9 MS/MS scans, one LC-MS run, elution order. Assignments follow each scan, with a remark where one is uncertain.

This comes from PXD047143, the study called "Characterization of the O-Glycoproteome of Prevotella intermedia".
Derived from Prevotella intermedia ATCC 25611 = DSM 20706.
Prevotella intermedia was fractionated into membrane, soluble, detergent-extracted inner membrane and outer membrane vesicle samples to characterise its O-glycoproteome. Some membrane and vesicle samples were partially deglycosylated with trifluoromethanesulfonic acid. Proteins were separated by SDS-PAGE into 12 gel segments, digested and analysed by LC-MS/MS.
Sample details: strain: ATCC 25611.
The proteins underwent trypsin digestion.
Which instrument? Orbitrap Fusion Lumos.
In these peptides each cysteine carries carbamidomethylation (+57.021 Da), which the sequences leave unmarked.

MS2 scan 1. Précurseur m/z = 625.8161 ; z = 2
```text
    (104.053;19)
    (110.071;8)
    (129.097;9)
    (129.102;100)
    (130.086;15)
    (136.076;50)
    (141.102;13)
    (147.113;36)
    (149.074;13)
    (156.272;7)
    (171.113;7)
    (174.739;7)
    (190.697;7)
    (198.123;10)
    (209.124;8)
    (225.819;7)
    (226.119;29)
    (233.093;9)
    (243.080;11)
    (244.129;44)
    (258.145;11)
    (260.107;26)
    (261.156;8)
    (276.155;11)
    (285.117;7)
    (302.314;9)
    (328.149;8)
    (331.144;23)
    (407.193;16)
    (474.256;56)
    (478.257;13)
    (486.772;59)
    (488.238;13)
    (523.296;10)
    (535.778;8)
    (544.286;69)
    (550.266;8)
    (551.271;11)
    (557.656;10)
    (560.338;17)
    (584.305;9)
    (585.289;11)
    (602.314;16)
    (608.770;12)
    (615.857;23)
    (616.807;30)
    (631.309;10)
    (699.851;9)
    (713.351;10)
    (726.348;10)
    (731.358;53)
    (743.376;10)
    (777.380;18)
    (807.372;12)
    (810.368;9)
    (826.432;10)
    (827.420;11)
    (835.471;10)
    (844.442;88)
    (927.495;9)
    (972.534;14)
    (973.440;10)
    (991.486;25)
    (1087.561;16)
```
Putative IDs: {"YDKLEQPTEK": "99%"}
Modified residues: none; Calculated monoisotopic mass: 1249.6190 Da; Error: -1.1 ppm; Matched intensity: 68%; Backbone bonds with an ion: 8 of 9; Order taken from the database: P7-T8
Fragment annotation: 129.102 -> y1-H2O, 130.086 -> y1-NH3, 136.076 -> immonium Y, 147.113 -> y1, 198.123 -> internal QP-CO, 226.119 -> internal QP, 244.129 -> internal DK, 258.145 -> y2-H2O, 276.155 -> y2, 328.149 -> internal PTE, 407.193 -> b3, 474.256 -> y4, 478.257 -> y8-NH3^2, 486.772 -> y8^2, 488.238 -> b8^2, 544.286 -> y9^2, 584.305 -> y5-H2O, 585.289 -> y5-NH3, 602.314 -> y5, 616.807 -> precursor-H2O^2, 631.309 -> b5-H2O, 713.351 -> y6-H2O, 731.358 -> y6, 777.380 -> b6, 826.432 -> y7-H2O, 827.420 -> y7-NH3, 844.442 -> y7, 972.534 -> y8, 1087.561 -> y9
Looks chimeric with: MQAIQEM[+15.9949]QQK, charge 2, m/z 625.80; its peaks: 260.107 -> b2, 331.144 -> b3, 550.266 -> y4, 807.372 -> y6, 991.486 -> y8

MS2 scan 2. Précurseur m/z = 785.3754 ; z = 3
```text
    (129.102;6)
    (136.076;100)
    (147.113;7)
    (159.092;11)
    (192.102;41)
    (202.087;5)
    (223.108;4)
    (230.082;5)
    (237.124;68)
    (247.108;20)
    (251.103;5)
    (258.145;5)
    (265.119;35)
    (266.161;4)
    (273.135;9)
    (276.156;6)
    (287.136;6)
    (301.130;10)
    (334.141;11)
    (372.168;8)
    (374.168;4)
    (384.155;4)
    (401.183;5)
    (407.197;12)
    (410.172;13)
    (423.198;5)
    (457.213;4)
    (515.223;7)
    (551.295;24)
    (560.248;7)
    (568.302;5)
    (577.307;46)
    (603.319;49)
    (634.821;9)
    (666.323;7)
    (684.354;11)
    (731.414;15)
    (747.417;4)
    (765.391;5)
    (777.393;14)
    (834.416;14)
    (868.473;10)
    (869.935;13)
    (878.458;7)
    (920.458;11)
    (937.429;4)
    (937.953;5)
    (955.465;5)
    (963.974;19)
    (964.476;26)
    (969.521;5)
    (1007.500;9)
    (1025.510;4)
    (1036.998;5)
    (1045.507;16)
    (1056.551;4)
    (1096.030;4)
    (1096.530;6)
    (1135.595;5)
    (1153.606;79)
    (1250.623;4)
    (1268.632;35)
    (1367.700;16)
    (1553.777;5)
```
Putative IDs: {"YTYSTANWVDPSTHKPVMEK": "99%"}
Modified residues: none; Calculated monoisotopic mass: 2353.1049 Da; Error: -0.2 ppm; Matched intensity: 87%; Backbone bonds with an ion: 18 of 19; Order taken from the database: P16-V17
Fragment annotation: 129.102 -> y1-H2O, 136.076 -> immonium Y, 147.113 -> y1, 159.092 -> immonium W, 223.108 -> internal YS-CO, 237.124 -> a2, 247.108 -> b2-H2O, 251.103 -> internal YS, 258.145 -> y2-H2O, 265.119 -> b2, 266.161 -> internal HK, 273.135 -> internal NW-CO, 276.156 -> y2, 287.136 -> internal TAN, 301.130 -> internal NW, 372.168 -> internal ANW, 374.168 -> internal STAN, 401.183 -> internal WVD, 407.197 -> y3, 410.172 -> b3-H2O, 423.198 -> internal PSTH, 457.213 -> internal PVME, 515.223 -> internal NWVD, 551.295 -> internal PSTHK, 568.302 -> y10-H2O^2, 577.307 -> y10^2, 603.319 -> y5, 634.821 -> y11^2, 684.354 -> y12^2, 731.414 -> y6, 777.393 -> y13^2, 834.416 -> y14^2, 868.473 -> y7, 869.935 -> y15^2, 920.458 -> y16^2, 955.465 -> y17-NH3^2, 963.974 -> y17^2, 964.476 -> y17^2 M+1, 969.521 -> y8, 1036.998 -> y18-NH3^2, 1045.507 -> y18^2, 1056.551 -> y9, 1096.030 -> y19^2, 1096.530 -> y19^2 M+1, 1135.595 -> y10-H2O, 1153.606 -> y10, 1250.623 -> y11-H2O, 1268.632 -> y11, 1367.700 -> y12, 1553.777 -> y13

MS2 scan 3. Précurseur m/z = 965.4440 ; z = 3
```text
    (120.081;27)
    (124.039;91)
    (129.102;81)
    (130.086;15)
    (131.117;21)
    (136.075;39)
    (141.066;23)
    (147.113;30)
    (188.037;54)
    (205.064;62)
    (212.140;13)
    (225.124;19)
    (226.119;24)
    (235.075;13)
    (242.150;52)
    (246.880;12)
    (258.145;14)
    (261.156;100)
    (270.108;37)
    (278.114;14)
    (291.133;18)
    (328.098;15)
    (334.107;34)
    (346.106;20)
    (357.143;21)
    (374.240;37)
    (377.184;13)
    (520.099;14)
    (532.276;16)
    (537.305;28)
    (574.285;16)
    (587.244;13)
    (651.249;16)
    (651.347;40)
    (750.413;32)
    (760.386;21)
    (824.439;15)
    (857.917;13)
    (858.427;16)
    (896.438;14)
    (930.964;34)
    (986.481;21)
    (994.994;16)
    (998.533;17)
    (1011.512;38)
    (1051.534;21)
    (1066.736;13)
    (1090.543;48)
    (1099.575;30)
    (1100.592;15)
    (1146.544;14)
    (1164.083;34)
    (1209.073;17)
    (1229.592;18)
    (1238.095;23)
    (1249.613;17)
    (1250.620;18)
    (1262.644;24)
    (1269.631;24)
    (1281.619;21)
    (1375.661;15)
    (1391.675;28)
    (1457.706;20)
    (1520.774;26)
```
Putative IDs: {"GM[+15.9949]ESM[+15.9949]FSAGESTKKEYTTFVNYINK": "99%"}
Modified residues: oxidation on M2 and oxidation on M5; Calculated monoisotopic mass: 2893.3150 Da; Error: -1.7 ppm; Matched intensity: 54%; Backbone bonds with an ion: 17 of 24; Taxon: Prevotella intermedia; Order taken from the database: G1-M2, S4-M5, S7-A8, G9-T12, T18-F19
Fragment annotation: 120.081 -> immonium F, 129.102 -> y1-H2O, 130.086 -> y1-NH3, 136.075 -> immonium Y, 141.066 -> b2-CH4SO, 147.113 -> y1, 205.064 -> b2, 235.075 -> internal SM[+15.9949], 258.145 -> internal KE, 261.156 -> y2, 270.108 -> b3-CH4SO, 278.114 -> internal NY, 334.107 -> b3, 357.143 -> b4-CH4SO, 374.240 -> y3, 377.184 -> internal VNY, 537.305 -> y4, 651.347 -> y5, 750.413 -> y6, 760.386 -> y12^2, 824.439 -> y13^2, 998.533 -> y8, 1011.512 -> y17^2, 1090.543 -> y19^2, 1099.575 -> y9, 1164.083 -> y20^2, 1262.644 -> y10, 1391.675 -> y11

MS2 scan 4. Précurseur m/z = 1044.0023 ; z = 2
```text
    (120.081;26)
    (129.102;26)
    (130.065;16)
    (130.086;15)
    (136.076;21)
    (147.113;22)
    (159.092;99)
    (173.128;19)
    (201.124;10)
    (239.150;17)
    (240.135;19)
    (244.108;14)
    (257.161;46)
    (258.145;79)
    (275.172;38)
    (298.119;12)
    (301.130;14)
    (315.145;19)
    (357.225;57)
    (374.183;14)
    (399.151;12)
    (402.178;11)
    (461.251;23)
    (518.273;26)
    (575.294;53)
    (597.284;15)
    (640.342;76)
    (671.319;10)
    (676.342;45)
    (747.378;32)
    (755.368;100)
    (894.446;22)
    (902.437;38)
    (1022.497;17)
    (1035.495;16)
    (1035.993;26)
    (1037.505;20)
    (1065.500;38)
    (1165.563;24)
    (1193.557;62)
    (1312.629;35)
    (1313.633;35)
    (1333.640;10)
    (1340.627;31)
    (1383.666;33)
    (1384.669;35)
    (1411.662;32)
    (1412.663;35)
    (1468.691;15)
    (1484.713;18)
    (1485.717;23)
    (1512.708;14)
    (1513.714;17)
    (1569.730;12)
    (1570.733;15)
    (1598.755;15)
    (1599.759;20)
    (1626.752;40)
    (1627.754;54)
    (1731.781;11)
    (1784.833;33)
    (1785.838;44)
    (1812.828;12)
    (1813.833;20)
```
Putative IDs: {"TVRPADDFYQFATGGWQK": "99%"}
Modified residues: none; Calculated monoisotopic mass: 2085.9908 Da; Error: -0.4 ppm; Matched intensity: 93%; Backbone bonds with an ion: 14 of 17; Order taken from the database: T1-V2, P4-D6
Fragment annotation: 120.081 -> immonium F, 129.102 -> y1-H2O, 130.086 -> y1-NH3, 136.076 -> immonium Y, 147.113 -> y1, 159.092 -> immonium W, 173.128 -> a2, 201.124 -> b2, 244.108 -> internal GW, 257.161 -> y2-H2O, 258.145 -> y2-NH3, 275.172 -> y2, 301.130 -> internal GGW, 315.145 -> internal WQ, 357.225 -> b3, 399.151 -> internal PADD, 402.178 -> internal TGGW, 461.251 -> y3, 518.273 -> y4, 575.294 -> y5, 597.284 -> b10^2, 640.342 -> b6, 676.342 -> y6, 747.378 -> y7, 755.368 -> b7, 894.446 -> y8, 902.437 -> b8, 1022.497 -> y9, 1035.495 -> precursor-NH3^2, 1035.993 -> precursor-NH3^2 M+1, 1037.505 -> a9, 1065.500 -> b9, 1165.563 -> a10, 1193.557 -> b10, 1312.629 -> a11, 1313.633 -> a11 M+1, 1340.627 -> b11, 1383.666 -> a12, 1384.669 -> a12 M+1, 1411.662 -> b12, 1412.663 -> b12 M+1, 1484.713 -> a13, 1485.717 -> a13 M+1, 1512.708 -> b13, 1513.714 -> b13 M+1, 1569.730 -> b14, 1570.733 -> b14 M+1, 1598.755 -> a15, 1599.759 -> a15 M+1, 1626.752 -> b15, 1627.754 -> b15 M+1, 1784.833 -> a16, 1785.838 -> a16 M+1, 1812.828 -> b16, 1813.833 -> b16 M+1

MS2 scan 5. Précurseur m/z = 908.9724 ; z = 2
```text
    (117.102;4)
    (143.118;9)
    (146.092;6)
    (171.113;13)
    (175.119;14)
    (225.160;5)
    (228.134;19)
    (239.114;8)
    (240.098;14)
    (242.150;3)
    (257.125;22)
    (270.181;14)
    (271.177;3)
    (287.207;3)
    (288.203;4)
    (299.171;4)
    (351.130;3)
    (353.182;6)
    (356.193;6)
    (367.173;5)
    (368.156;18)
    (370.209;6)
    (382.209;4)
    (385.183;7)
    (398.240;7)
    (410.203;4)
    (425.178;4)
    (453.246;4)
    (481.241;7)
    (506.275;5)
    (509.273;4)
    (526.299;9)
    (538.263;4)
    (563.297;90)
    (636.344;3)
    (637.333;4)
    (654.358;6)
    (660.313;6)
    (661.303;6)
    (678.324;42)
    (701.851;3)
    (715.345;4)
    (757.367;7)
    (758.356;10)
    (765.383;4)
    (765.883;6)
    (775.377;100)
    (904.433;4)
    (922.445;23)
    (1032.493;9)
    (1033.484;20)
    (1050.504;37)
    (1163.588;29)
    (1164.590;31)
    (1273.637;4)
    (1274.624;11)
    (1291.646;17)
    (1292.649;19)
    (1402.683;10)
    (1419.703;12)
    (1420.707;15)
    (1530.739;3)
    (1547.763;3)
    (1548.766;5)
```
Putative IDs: {"GLVQQQIQFPDGSMIR": "99%"}
Modified residues: none; Calculated monoisotopic mass: 1815.9302 Da; Error: +0.1 ppm; Matched intensity: 86%; Backbone bonds with an ion: 13 of 15; Order taken from the database: G1-L2, S13-M14
Fragment annotation: 143.118 -> a2, 171.113 -> b2, 175.119 -> y1, 228.134 -> internal VQ, 242.150 -> internal QI, 257.125 -> internal QQ, 270.181 -> b3, 271.177 -> y2-NH3, 288.203 -> y2, 356.193 -> internal VQQ, 370.209 -> internal QQI, 385.183 -> internal QQQ, 398.240 -> b4, 506.275 -> y4, 509.273 -> b5-NH3, 526.299 -> b5, 563.297 -> y5, 636.344 -> b6-H2O, 637.333 -> b6-NH3, 654.358 -> b6, 660.313 -> y6-H2O, 661.303 -> y6-NH3, 678.324 -> y6, 757.367 -> y7-H2O, 758.356 -> y7-NH3, 765.383 -> y13-H2O^2, 765.883 -> y13-H2O^2 M+1, 775.377 -> y7, 904.433 -> y8-H2O, 922.445 -> y8, 1032.493 -> y9-H2O, 1033.484 -> y9-NH3, 1050.504 -> y9, 1163.588 -> y10, 1164.590 -> y10 M+1, 1273.637 -> y11-H2O, 1274.624 -> y11-NH3, 1291.646 -> y11, 1292.649 -> y11 M+1, 1402.683 -> y12-NH3, 1419.703 -> y12, 1420.707 -> y12 M+1, 1530.739 -> y13-NH3, 1547.763 -> y13, 1548.766 -> y13 M+1

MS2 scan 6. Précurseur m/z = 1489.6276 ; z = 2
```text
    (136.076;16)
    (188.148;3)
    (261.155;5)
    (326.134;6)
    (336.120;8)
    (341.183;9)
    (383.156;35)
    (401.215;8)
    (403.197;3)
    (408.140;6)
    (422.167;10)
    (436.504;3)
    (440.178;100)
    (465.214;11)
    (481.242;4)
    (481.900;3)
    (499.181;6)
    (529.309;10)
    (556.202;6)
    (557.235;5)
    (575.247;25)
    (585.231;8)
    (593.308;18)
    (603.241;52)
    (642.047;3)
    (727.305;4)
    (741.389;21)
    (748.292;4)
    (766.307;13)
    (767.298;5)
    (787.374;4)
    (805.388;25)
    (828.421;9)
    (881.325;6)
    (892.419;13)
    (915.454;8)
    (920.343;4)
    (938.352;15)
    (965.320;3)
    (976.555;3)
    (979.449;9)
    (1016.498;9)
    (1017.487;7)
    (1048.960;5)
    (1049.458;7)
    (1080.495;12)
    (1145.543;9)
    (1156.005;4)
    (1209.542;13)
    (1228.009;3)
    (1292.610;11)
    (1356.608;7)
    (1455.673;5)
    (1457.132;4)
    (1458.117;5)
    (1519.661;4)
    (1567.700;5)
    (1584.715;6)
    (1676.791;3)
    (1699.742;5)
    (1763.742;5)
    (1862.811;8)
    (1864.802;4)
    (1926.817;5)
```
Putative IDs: {"INDGGYYDGLYDEFFETSSPDKGM[+15.9949]NK": "90%"}
Modified residues: oxidation on M24; Calculated monoisotopic mass: 2977.2600 Da; Error: -6.5 ppm; Matched intensity: 72%; Backbone bonds with an ion: 9 of 25; Taxon: Prevotella intermedia; Order taken from the database: I1-F14, P20-D21, G23-M24, N25-K26
Fragment annotation: 136.076 -> immonium Y, 261.155 -> y2, 326.134 -> b3-NH3, 336.120 -> internal YDG, 341.183 -> internal PDK, 383.156 -> b4-NH3, 401.215 -> y4-CH4SO, 408.140 -> internal YDE, 440.178 -> b5-NH3, 465.214 -> y4, 499.181 -> internal GYYD, 529.309 -> y5-CH4SO, 593.308 -> y5, 603.241 -> b6-NH3, 741.389 -> y7-CH4SO, 766.307 -> b7-NH3, 787.374 -> y7-H2O, 805.388 -> y7, 828.421 -> y8-CH4SO, 881.325 -> b8-NH3, 892.419 -> y8, 915.454 -> y9-CH4SO, 938.352 -> b9-NH3, 979.449 -> y9, 1016.498 -> y10-CH4SO, 1080.495 -> y10, 1145.543 -> y11-CH4SO, 1209.542 -> y11, 1292.610 -> y12-CH4SO, 1356.608 -> y12

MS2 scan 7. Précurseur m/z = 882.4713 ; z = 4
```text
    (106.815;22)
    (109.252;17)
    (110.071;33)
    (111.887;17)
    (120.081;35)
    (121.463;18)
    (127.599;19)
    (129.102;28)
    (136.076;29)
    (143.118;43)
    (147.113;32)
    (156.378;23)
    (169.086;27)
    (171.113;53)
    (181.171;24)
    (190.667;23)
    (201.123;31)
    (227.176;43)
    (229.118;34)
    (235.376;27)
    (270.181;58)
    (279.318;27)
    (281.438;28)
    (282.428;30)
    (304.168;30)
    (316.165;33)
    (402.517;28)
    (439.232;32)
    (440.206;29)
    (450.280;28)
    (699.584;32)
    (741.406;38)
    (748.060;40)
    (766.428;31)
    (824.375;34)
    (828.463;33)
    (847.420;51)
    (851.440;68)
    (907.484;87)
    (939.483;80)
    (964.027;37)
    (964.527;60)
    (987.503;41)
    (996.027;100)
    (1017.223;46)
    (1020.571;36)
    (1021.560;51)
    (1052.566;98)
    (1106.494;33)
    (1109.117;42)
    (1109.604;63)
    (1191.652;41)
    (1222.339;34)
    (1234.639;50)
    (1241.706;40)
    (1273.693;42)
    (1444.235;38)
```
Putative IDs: {"GIVEQGGLNNTNLLILIANSM[+15.9949]DKSHLINVTYR": "90%"}
Modified residues: oxidation on M21; Calculated monoisotopic mass: 3525.8614 Da; Error: -1.5 ppm; Matched intensity: 39%; Backbone bonds with an ion: 8 of 31; Order taken from the database: G1-I2, E4-L13, I17-A18, N19-V29, T30-R32
Fragment annotation: 110.071 -> immonium H, 136.076 -> immonium Y, 143.118 -> a2, 171.113 -> b2, 270.181 -> b3, 439.232 -> y3, 847.420 -> y14^2, 907.484 -> y16-CH4SO^2, 939.483 -> y16^2, 964.027 -> y17-CH4SO^2, 964.527 -> y17-CH4SO^2 M+1, 987.503 -> y17-NH3^2, 996.027 -> y17^2, 1020.571 -> y18-CH4SO^2, 1052.566 -> y18^2, 1109.117 -> y19^2

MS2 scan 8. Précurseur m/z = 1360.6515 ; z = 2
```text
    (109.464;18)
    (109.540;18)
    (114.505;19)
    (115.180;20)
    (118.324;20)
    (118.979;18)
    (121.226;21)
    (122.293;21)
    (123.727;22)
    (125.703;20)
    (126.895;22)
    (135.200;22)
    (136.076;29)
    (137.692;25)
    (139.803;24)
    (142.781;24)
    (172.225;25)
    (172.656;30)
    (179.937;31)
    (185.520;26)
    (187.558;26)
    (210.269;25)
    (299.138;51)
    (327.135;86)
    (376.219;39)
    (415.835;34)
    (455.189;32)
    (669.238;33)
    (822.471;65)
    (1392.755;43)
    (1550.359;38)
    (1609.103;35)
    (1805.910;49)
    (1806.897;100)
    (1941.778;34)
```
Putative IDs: {"YYMESIQPDSNPTCLVVYALTQK": "60%", "another sequence or form": "40%"}
Fragment annotation: 136.076 -> immonium Y, 299.138 -> a2, 327.135 -> b2, 376.219 -> y3, 822.471 -> y7, 1392.755 -> y12, 1805.910 -> y16

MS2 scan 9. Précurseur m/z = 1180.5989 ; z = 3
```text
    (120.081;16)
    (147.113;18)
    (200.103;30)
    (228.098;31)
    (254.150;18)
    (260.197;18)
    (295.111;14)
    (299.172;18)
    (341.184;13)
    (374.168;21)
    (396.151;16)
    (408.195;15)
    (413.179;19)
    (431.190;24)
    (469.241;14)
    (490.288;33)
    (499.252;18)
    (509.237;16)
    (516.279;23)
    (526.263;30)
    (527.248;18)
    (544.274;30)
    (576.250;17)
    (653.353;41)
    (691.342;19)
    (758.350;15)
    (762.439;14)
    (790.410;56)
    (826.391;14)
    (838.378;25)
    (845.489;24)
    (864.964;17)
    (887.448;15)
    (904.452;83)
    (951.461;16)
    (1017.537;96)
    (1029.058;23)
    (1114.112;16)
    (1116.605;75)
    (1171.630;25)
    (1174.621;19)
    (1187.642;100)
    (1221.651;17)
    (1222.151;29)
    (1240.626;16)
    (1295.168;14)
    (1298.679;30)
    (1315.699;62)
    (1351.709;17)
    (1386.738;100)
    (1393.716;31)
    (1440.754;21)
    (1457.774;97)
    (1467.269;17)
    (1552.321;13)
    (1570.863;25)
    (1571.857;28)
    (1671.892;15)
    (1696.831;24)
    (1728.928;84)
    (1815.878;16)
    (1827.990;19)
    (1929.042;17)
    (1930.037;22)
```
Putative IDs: {"SSAQGLFM[+15.9949]LM[+15.9949]TNGIGATVGTLAAQAVINHYTELK": "99%"}
Modified residues: oxidation on M8 and oxidation on M10; Calculated monoisotopic mass: 3538.7800 Da; Error: -1.4 ppm; Matched intensity: 81%; Backbone bonds with an ion: 26 of 33; Order taken from the database: S1-Q4, T11-N12, G13-I14, G15-A16, T31-E32
Fragment annotation: 120.081 -> immonium F, 147.113 -> y1, 200.103 -> internal AQ, 228.098 -> b3-H2O, 260.197 -> y2, 295.111 -> internal FM[+15.9949], 299.172 -> internal QGL, 374.168 -> b4, 408.195 -> internal LFM[+15.9949], 413.179 -> b5-H2O, 431.190 -> b5, 490.288 -> y4, 516.279 -> a6, 526.263 -> b6-H2O, 527.248 -> b6-NH3, 544.274 -> b6, 653.353 -> y5, 691.342 -> b7, 790.410 -> y6, 838.378 -> b8, 864.964 -> y16^2, 904.452 -> y7, 951.461 -> b9, 1017.537 -> y8, 1029.058 -> y20^2, 1114.112 -> y22^2, 1116.605 -> y9, 1187.642 -> y10, 1221.651 -> y24^2, 1222.151 -> y24^2 M+1, 1295.168 -> y25^2, 1298.679 -> y11-NH3, 1315.699 -> y11, 1351.709 -> y26^2, 1386.738 -> y12, 1440.754 -> y13-NH3, 1457.774 -> y13, 1570.863 -> y14, 1571.857 -> y14 M+1, 1671.892 -> y15, 1728.928 -> y16, 1827.990 -> y17, 1929.042 -> y18, 1930.037 -> y18 M+1